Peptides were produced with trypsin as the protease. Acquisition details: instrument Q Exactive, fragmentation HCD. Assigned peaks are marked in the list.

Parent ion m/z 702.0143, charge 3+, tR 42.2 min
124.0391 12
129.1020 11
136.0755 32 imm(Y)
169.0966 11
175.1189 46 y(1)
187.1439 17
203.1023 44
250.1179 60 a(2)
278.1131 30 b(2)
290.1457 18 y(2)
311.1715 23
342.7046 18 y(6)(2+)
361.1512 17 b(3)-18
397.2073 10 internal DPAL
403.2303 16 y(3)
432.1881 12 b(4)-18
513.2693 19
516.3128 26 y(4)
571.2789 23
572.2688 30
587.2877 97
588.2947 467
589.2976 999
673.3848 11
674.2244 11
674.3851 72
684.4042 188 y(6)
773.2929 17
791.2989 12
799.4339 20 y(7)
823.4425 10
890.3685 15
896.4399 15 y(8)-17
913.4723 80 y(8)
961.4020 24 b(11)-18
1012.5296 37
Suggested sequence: NYTAGGEGGATLVNDPALIDR (confidence 0.90)
Theoretical neutral mass: 2103.0233 Da; Share of listed intensity explained: 24%; Bonds covered: 8 of 20; Residues the ladder does not order: N1-Y2, T3-V13, P16-A17